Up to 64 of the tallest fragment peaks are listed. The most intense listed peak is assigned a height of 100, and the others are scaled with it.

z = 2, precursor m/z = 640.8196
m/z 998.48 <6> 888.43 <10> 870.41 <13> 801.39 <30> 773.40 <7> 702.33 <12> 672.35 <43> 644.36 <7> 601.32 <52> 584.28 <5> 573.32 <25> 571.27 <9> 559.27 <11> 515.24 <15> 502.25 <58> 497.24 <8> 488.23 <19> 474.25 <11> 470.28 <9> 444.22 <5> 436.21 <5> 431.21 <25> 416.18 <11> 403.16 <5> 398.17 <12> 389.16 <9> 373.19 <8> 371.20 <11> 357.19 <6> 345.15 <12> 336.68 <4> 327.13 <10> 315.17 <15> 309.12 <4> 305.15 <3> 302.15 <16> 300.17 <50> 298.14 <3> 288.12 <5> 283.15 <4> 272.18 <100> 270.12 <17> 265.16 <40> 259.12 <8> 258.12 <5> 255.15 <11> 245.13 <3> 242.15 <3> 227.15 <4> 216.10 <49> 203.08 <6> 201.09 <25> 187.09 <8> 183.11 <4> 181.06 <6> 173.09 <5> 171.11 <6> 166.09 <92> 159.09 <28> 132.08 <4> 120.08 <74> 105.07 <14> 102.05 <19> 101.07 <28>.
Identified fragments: 166.09 [y(1)], 265.16 [y(2)], 300.17 [b(2)], 431.21 [b(3)], 502.25 [b(4)], 601.32 [b(5)], 672.35 [b(6)], 801.39 [b(7)], 888.43 [b(8)], 870.41 [b(8)-H2O], 998.48 [b(9)-H2O], 272.18 [a(2)], 474.25 [a(4)], 573.32 [a(5)], 644.36 [a(6)], 773.40 [a(7)], 171.11 [internal AV], 203.08 [internal MA], 216.10 [internal SQ], 242.15 [internal AVA], 288.12 [internal AES], 302.15 [internal MAV], 315.17 [internal SQV], 373.19 [internal MAVA], 416.18 [internal AESQ], 101.07 [Q immonium], 120.08 [F immonium], 159.09 [W immonium]
Candidate: WIMAVAESQVF - 99%
Modified residues: none | Elemental formula: C60H89N13O16S | Explained intensity: 72% | Bonds covered: 9 of 10 | Cleavage: one end was not made by the enzyme

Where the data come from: Proteins were subjected to digestion with trypsin.